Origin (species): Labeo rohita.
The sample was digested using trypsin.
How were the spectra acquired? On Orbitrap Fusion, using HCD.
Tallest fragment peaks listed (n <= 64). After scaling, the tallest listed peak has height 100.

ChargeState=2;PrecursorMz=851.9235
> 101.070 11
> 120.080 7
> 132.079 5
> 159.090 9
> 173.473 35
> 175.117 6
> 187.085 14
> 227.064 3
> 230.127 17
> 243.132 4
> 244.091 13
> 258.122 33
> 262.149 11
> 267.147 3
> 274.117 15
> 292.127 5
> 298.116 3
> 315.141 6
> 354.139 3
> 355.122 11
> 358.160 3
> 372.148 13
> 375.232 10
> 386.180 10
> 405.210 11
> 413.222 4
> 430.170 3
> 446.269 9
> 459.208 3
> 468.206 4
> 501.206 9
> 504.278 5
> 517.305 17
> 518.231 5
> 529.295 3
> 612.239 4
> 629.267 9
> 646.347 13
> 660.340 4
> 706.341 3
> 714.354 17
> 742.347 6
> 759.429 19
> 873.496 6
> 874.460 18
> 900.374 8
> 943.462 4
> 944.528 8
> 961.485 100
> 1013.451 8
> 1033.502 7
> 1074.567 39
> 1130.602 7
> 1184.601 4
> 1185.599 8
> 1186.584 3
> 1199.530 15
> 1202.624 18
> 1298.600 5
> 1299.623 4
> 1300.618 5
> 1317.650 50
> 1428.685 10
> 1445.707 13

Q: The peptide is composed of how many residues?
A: 15 amino acid residues.

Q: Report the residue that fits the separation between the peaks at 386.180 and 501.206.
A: Measured gap 115.026 versus residue mass 115.027: a match to aspartate (D).

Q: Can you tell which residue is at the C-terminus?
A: R, that is, arginine.

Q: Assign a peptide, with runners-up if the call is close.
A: AWQDQISDLEAALSR
Match probability: 0.99

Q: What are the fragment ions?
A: 101.07 immonium Q, 159.09 immonium W, 175.12 y(1), 230.13 a(2), 244.09 QD internal, 258.12 b(2), 262.15 y(2), 315.14 WQ internal, 372.15 QDQ internal, 375.23 y(3), 386.18 b(3), 430.17 WQD internal, 446.27 y(4), 501.21 b(4), 517.31 y(5), 612.24 b(5)-NH3, 629.27 b(5), 646.35 y(6), 714.35 y(13)-H2O++, 742.35 b(6), 759.43 y(7), 874.46 y(8), 961.49 y(9), 1074.57 y(10), 1185.60 y(11)-NH3, 1202.62 y(11), 1300.62 y(12)-NH3, 1317.65 y(12), 1428.69 y(13)-NH3, 1445.71 y(13)
Probably co-isolated: LEDTLWAGLTDLNIK [z=2] - 243.13 b(2), 358.16 b(3), 459.21 b(4), 873.50 y(8), 944.53 y(9)